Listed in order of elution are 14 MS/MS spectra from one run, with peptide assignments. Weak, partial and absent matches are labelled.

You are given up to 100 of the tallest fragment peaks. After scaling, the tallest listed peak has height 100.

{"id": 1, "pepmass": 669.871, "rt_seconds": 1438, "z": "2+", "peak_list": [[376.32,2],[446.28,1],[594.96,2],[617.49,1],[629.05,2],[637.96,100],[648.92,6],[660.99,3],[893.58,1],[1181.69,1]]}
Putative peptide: (tmt)-SEM(ox)EQLK(tmt) (prob. 90%)
Elemental formula: C51[13C]8H101N11[15N]2O19S; Measured neutral mass: 1337.727 Da
Identified fragments:
y1	376.32
b2	446.28
y3	617.49
p-H2O++	660.99

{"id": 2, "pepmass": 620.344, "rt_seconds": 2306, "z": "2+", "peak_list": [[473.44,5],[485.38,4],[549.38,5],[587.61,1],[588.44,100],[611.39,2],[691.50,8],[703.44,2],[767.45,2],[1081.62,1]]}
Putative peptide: (tmt)-GM(ox)DFAPK(tmt) (prob. 90%)
Elemental formula: C50[13C]8H92N10[15N]2O15S; Measured neutral mass: 1238.673 Da
Identified fragments:
y2	473.44
b3	549.38
y4	691.50
b5	767.45

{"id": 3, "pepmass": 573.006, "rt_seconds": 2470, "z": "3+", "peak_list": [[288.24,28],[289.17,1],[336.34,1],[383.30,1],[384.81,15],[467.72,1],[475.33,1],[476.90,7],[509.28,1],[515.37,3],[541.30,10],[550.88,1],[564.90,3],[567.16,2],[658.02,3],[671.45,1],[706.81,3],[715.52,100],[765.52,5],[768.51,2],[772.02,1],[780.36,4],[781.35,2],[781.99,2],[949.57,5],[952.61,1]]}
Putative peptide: (tmt)-AAAPPQPSPPPTK(tmt) (prob. 90%)
Elemental formula: C73[13C]8H131N17[15N]2O21; Measured neutral mass: 1715.996 Da
Identified fragments:
y5++	384.81
y7++	476.90
y8++	541.30
b6	765.52
b8	949.57
y7	952.61

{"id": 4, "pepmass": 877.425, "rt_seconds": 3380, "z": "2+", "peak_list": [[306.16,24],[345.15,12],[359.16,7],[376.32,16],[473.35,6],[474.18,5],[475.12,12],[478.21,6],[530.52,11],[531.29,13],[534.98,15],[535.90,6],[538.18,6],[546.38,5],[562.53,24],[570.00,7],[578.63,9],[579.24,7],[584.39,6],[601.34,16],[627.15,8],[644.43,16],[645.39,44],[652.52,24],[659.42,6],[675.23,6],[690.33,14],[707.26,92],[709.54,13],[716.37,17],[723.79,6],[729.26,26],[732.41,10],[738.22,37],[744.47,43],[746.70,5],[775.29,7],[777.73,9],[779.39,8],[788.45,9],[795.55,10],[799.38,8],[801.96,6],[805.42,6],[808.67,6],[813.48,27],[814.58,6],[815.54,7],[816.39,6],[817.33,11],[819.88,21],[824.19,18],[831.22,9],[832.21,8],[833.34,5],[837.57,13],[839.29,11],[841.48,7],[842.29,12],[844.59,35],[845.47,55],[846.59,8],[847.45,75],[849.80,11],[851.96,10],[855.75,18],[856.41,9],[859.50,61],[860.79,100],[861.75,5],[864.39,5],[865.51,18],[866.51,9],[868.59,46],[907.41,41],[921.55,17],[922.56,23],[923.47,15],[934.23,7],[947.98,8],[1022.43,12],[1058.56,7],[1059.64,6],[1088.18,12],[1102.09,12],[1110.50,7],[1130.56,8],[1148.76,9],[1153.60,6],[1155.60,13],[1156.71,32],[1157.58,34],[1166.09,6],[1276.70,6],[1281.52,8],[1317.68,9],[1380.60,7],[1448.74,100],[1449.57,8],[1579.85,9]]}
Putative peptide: (tmt)-GSVQMDSTLQGDMR (prob. 99%)
Elemental formula: C67[13C]4H121N20[15N]O26S2; Measured neutral mass: 1752.835 Da
Identified fragments:
y2	306.16
b3	473.35
y4	478.21
b4-NH3	584.39
b4	601.34
b5	732.41
b6	847.45
p-H2O++	868.59
y8	907.41
y9	1022.43
b9-H2O	1130.56
b9	1148.76
y10	1153.60
b10	1276.70
y11	1281.52
y12	1380.60
b12	1448.74
b12 iso1	1449.57
b13	1579.85

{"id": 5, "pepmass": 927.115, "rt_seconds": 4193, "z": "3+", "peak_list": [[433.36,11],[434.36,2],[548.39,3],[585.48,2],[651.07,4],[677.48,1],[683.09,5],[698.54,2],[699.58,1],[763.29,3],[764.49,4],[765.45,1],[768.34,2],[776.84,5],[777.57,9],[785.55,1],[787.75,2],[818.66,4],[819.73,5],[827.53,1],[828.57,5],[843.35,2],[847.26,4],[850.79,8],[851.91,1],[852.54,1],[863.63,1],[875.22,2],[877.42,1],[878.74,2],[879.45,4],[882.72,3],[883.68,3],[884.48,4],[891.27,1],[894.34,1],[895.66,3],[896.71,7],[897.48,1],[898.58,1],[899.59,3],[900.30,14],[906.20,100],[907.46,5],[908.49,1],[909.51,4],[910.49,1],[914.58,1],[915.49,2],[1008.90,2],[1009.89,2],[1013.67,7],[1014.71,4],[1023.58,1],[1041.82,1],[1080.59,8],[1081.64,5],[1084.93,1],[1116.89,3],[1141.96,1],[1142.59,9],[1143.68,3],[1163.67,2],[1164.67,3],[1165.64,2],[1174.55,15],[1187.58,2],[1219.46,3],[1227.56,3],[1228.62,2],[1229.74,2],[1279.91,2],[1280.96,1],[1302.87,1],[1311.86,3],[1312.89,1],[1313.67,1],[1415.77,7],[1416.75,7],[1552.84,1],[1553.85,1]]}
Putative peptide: (tmt)-INQISLDESGEHM(ox)GVC(cam)SEDGK(tmt) (prob. 99%)
Elemental formula: C108[13C]8H189N29[15N]2O43S2; Measured neutral mass: 2778.323 Da
Identified fragments:
y2	433.36
y2 iso1	434.36
y3	548.39
y10++	683.09
b4	698.54
b4 iso1	699.58
y5	764.49
y5 iso1	765.45
b13++	850.79
y6-NH3	907.46
y6-NH3 iso1	908.49
b7	1013.67
b7 iso1	1014.71
y8	1080.59
y8 iso1	1081.64
b8	1142.59
b8 iso1	1143.68
y9	1227.56
y9 iso1	1228.62
b11	1415.77
b11 iso1	1416.75
b12	1552.84

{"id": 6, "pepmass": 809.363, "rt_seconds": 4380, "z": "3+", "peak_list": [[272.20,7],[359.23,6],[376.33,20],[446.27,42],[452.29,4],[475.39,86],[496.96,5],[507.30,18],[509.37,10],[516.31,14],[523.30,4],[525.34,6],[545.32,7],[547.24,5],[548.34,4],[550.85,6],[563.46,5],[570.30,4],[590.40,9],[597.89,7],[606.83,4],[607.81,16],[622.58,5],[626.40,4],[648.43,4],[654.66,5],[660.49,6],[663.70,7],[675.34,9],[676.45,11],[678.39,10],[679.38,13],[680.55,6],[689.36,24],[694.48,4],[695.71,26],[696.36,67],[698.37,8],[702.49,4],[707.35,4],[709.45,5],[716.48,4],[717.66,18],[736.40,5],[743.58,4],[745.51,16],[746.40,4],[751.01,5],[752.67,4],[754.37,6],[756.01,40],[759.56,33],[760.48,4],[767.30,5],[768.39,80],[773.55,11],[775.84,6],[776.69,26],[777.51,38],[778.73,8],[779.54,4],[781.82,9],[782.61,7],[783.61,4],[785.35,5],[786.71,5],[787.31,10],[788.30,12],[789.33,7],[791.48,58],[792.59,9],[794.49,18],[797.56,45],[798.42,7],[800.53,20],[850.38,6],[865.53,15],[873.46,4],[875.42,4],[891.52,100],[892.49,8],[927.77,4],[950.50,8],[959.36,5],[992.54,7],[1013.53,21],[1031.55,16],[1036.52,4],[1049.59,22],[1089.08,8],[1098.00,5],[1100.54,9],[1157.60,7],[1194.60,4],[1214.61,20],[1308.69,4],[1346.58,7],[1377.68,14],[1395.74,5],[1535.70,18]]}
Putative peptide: (tmt)-MGM(ox)GNNYSGGYGTPDGLGGYGR (prob. 50%); (tmt)-M(ox)GMGNNYSGGYGTPDGLGGYGR (prob. 45%)
Same sequence; the site is what is uncertain.
Measured neutral mass: 2425.067 Da
Identified fragments for the leading candidate:
y9++	446.27
y4	452.29
b7++	507.30
y5	509.37
y11-H2O++	516.31
y11++	525.34
y12++	606.83
b10++	607.81
y7	679.38
y7 iso1	680.55
b11++	689.36
y15++	707.35
b5	736.40
b13-H2O++	759.56
b13++	768.39
y8	794.49
b6	850.38
b15-H2O++	865.53
y9-H2O	873.46
y9	891.52
y9 iso1	892.49
b17-H2O++	950.50
y10	992.54
b7	1013.53
y11-H2O	1031.55
y11	1049.59
b20-H2O++	1089.08
b8	1100.54
b9	1157.60
y12-H2O	1194.60
b10	1214.61
y14-H2O	1308.69
b11	1377.68
y15-H2O	1395.74
b13	1535.70

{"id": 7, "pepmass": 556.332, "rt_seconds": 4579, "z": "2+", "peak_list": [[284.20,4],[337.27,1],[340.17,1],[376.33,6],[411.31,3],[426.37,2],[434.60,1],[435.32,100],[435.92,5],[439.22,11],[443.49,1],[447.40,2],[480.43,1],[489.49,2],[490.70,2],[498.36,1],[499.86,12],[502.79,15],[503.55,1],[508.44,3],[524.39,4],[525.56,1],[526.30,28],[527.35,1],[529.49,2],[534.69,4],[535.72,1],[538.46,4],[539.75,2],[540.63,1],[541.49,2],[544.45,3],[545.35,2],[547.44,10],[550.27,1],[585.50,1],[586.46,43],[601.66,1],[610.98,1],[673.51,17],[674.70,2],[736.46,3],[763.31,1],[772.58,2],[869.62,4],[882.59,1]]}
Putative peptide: (ac)-AEPVSPLK(tmt) (prob. 99%)
Elemental formula: C48[13C]4H87N10[15N]O15; Measured neutral mass: 1110.649 Da
Identified fragments:
y1	376.33
a4	411.31
y6-H2O++	426.37
y6++	435.32
b4	439.22
y7++	499.86
b5-H2O	508.44
b5	526.30
b5 iso1	527.35
p-H2O++	547.44
y3	586.46
y4	673.51
y4 iso1	674.70
b7	736.46
y6	869.62

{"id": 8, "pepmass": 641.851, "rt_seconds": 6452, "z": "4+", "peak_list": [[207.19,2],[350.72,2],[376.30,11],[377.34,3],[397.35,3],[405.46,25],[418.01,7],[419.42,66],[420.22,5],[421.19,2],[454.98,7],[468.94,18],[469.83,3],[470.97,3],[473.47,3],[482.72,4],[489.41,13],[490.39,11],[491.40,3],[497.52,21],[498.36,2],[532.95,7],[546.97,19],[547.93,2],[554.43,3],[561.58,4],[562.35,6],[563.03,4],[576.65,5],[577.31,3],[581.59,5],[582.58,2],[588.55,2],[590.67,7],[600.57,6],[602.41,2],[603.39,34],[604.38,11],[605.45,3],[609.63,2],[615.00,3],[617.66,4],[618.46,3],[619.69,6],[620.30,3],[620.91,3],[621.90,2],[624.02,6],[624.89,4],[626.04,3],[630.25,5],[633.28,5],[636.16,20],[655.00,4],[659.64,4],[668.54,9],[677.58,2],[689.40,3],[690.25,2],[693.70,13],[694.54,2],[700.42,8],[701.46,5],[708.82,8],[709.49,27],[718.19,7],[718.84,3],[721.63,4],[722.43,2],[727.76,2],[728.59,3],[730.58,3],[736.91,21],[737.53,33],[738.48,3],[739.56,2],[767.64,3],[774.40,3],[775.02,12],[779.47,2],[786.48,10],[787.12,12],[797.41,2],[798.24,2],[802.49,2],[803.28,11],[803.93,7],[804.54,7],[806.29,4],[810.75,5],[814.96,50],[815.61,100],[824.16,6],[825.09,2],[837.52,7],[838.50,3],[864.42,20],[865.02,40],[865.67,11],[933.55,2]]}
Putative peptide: (tmt)-EMLPHVGVSDFC(cam)ETK(tmt)K(tmt) (prob. 99%)
Elemental formula: C105[13C]12H189N24[15N]3O32S2; Measured neutral mass: 2563.375 Da
Identified fragments:
y1	376.30
y1 iso1	377.34
b5++	419.42
b6++	468.94
b7++	497.52
b8++	546.97
b3	603.39
b3 iso1	604.38
y6++	636.16
y7++	693.70
b4	700.42
b4 iso1	701.46
y8++	736.91
y9++	786.48
y10++	814.96
b5	837.52
b5 iso1	838.50
y11++	864.42

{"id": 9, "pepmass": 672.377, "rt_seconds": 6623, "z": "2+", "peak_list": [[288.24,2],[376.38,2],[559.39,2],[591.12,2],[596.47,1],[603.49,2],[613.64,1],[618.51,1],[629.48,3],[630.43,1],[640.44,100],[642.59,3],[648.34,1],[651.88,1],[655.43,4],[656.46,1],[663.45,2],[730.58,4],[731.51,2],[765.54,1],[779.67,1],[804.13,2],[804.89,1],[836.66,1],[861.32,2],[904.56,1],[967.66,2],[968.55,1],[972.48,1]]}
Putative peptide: (tmt)-M(ox)MAFLEK(tmt) (prob. 80%); (tmt)-MM(ox)AFLEK(tmt) (prob. 5%)
Same sequence; the site is what is uncertain.
Measured neutral mass: 1342.739 Da
Identified fragments for the leading candidate:
y1	376.38
y3	618.51

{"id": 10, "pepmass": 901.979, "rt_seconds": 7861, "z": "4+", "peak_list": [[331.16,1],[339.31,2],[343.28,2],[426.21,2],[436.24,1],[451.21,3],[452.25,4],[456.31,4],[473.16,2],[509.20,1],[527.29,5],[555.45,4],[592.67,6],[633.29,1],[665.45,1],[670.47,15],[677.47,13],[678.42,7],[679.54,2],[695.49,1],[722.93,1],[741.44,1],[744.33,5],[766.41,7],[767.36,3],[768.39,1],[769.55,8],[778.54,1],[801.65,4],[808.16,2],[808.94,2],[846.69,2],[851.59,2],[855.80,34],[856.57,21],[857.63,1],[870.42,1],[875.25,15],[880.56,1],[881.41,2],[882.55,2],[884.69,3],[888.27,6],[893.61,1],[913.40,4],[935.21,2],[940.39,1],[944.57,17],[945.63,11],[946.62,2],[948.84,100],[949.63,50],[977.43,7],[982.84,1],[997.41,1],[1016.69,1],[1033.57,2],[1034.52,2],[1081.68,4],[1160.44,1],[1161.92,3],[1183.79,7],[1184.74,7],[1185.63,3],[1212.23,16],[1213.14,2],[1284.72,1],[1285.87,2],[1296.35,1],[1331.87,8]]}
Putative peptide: (tmt)-GAPSPGVLGPHASEPQLAPPAC(cam)TPAAPAVPGPPGPR (prob. 90%)
Elemental formula: C158[13C]4H255N44[15N]O46S; Measured neutral mass: 3603.887 Da
Identified fragments:
y13++	592.67
b13-H2O++	670.47
y7	677.47
y18-H2O++	846.69
y18++	855.80
y27-H2O+++ or y27-NH3+++	875.25
y10	944.57
y10 iso1	945.63
b18++	948.84
y13	1183.79

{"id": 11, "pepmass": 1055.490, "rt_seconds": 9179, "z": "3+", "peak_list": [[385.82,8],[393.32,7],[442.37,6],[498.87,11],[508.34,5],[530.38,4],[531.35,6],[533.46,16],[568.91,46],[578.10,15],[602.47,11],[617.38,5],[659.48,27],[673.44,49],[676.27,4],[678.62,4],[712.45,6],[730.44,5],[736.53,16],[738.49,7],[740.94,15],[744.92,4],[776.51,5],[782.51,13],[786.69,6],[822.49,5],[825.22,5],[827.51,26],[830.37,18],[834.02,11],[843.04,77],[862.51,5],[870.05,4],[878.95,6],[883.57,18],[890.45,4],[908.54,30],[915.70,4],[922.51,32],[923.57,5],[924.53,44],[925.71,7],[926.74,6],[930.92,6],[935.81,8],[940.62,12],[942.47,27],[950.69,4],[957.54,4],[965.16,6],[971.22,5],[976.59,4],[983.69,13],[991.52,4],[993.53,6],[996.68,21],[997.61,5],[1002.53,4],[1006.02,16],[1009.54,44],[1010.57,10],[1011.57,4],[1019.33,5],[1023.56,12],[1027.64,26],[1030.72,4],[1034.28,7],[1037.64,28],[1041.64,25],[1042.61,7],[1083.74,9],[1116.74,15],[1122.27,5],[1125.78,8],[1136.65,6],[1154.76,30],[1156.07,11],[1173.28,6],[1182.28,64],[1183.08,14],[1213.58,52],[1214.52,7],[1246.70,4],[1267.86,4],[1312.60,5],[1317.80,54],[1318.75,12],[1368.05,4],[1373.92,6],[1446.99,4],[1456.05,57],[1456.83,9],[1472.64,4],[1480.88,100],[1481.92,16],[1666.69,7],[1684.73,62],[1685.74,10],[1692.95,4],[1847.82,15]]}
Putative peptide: (tmt)-DSVAAPLLSAYYPDC(cam)VGM(ox)SPSC(cam)TSTNR (prob. 99%)
Elemental formula: C130[13C]4H211N34[15N]O47S3; Measured neutral mass: 3163.448 Da
Identified fragments:
b8++	498.87
b3	531.35
b10++	578.10
b4	602.47
b11++	659.48
b5	673.44
y6	738.49
b12++	740.94
y15-H2O++	834.02
y15++	843.04
b7	883.57
y8	922.51
y8 iso1	923.57
y16++	924.53
b16++	976.59
y9-H2O	991.52
b8	996.68
b8 iso1	997.61
y17++	1006.02
y9	1009.54
y9 iso1	1010.57
y18++	1041.64
b9	1083.74
b19++	1122.27
b10-H2O	1136.65
b10	1154.76
y11	1213.58
y11 iso1	1214.52
y22++	1246.70
y12	1312.60
b11 or y24++	1317.80
y13	1472.64
b12	1480.88
b12 iso1	1481.92
y15	1684.73
y15 iso1	1685.74
b14	1692.95
y16	1847.82

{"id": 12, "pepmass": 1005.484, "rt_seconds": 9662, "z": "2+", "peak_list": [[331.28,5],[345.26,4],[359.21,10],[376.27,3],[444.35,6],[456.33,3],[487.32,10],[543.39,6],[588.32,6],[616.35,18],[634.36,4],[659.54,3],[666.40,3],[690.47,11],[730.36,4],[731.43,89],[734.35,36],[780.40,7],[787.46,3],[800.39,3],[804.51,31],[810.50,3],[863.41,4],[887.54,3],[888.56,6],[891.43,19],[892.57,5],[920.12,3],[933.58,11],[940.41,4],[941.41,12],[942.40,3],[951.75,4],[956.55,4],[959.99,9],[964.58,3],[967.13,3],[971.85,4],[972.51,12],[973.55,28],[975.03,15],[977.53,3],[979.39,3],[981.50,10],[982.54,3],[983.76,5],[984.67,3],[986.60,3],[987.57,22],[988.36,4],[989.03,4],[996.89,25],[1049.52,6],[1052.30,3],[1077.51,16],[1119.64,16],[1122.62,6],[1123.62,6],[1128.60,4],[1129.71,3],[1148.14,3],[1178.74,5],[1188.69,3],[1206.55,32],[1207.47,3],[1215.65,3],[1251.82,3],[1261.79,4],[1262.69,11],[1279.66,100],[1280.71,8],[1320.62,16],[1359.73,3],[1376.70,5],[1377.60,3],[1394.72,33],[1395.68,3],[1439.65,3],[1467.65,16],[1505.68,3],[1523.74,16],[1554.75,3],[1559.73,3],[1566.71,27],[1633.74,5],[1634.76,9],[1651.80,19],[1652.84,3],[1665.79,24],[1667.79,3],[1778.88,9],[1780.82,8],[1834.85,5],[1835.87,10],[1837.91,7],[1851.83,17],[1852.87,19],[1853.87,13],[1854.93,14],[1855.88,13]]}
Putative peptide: (tmt)-EQEDC(cam)WENFVVLGR (prob. 99%)
Elemental formula: C85[13C]4H133N22[15N]O28S; Measured neutral mass: 2008.953 Da
Identified fragments:
a1	331.28
y3	345.26
b1	359.21
y4	444.35
b2	487.32
y5	543.39
a3	588.32
b3	616.35
y6	690.47
b4	731.43
y7-NH3	787.46
y7	804.51
a5	863.41
b5	891.43
b5 iso1	892.57
y8	933.58
a6	1049.52
b6	1077.51
y9	1119.64
b7	1206.55
b7 iso1	1207.47
y10-NH3	1262.69
y10	1279.66
y10 iso1	1280.71
b8	1320.62
y11-H2O	1376.70
y11	1394.72
y11 iso1	1395.68
a9	1439.65
b9	1467.65
y12-H2O	1505.68
y12	1523.74
b10	1566.71
y13-H2O	1633.74
y13-NH3	1634.76
y13	1651.80
y13 iso1	1652.84
b11	1665.79
b12	1778.88
b13	1835.87

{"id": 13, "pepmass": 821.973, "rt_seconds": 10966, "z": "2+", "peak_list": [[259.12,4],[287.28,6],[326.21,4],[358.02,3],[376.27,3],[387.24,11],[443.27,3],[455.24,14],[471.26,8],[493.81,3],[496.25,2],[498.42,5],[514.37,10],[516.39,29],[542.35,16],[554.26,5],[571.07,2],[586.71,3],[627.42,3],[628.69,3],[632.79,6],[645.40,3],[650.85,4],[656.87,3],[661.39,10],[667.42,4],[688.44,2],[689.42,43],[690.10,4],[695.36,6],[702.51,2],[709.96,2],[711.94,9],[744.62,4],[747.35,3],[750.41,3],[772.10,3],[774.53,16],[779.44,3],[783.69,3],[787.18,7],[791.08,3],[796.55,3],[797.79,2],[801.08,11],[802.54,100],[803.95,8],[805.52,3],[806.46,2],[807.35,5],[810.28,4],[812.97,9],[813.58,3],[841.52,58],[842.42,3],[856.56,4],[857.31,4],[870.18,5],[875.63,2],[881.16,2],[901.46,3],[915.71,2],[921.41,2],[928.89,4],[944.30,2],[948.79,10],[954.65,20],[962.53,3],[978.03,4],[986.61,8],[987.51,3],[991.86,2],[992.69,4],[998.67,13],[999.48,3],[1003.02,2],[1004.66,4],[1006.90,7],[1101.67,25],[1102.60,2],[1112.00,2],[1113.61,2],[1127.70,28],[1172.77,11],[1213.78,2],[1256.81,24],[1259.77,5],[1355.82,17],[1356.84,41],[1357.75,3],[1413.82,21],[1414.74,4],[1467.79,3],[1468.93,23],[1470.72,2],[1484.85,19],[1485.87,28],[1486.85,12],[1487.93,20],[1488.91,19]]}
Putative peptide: (tmt)-GPSAFIPVEEVLR (prob. 99%)
Elemental formula: C73[13C]4H124N17[15N]O21; Measured neutral mass: 1641.931 Da
Identified fragments:
b1	287.28
y3	387.24
a3	443.27
b3	471.26
y4-H2O	498.42
a4	514.37
y4	516.39
b4	542.35
y5-H2O	627.42
y5	645.40
a5	661.39
b5	689.42
y6	744.62
a6	774.53
b6	802.54
p-H2O++	812.97
y7	841.52
y7 iso1	842.42
y8	954.65
b8	998.67
b8 iso1	999.48
y9	1101.67
y9 iso1	1102.60
b9	1127.70
y10	1172.77
b10	1256.81
y11	1259.77
b11	1355.82
y12	1356.84
y12 iso1	1357.75
b12	1468.93

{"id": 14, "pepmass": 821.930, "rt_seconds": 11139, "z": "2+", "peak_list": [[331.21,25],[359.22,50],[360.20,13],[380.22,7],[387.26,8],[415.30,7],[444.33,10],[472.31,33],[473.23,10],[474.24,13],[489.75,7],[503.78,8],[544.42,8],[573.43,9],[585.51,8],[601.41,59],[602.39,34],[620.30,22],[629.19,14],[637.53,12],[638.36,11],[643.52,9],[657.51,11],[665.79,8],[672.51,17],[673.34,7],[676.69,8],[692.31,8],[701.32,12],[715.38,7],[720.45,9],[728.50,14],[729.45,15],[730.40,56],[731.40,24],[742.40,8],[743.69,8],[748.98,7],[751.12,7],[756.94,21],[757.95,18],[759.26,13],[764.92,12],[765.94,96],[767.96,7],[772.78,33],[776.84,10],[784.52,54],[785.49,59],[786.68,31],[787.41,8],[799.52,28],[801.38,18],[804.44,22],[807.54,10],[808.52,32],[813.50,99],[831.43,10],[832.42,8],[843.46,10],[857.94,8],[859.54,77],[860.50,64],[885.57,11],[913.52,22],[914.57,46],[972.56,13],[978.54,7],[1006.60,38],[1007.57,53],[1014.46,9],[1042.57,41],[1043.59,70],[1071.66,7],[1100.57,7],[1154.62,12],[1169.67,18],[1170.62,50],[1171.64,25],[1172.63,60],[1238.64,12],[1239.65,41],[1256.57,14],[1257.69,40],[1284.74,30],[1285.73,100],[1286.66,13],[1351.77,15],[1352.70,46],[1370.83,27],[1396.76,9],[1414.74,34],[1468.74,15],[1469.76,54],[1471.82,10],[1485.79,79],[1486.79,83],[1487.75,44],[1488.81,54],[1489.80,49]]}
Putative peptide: (tmt)-ELEEEFYSLVR (prob. 99%)
Elemental formula: C72[13C]4H116N15[15N]O24; Measured neutral mass: 1641.845 Da
Identified fragments:
a1	331.21
b1	359.22
b1 iso1	360.20
y3	387.26
a2	444.33
b2	472.31
b2 iso1	473.23
y4	474.24
a3	573.43
b3	601.41
y5	637.53
b4	730.40
b4 iso1	731.40
y6	784.52
a5	831.43
b5	859.54
y7	913.52
a6	978.54
b6	1006.60
y8	1042.57
y9-NH3	1154.62
b7	1169.67
y9	1171.64
b8-H2O	1238.64
b8	1256.57
y10	1284.74
b9-H2O	1351.77
b10	1468.74

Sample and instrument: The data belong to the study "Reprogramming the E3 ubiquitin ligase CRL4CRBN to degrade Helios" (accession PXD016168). The sample was obtained from Homo sapiens. Conditions of this sample: run type: fraction series; strain: Jurkat; material: cells; health: T-cell acute lymphoblastic leukemia cell line; time: 4 hours; tmt channels: vehicle (DMSO) x3, ALV1 1 µM, ALV2 1 µM; fraction: 15. enzyme=trypsin. Fragmentation: CID; instrument: Orbitrap Fusion Lumos. Expect fragment mass errors of up to 0.5 m/z.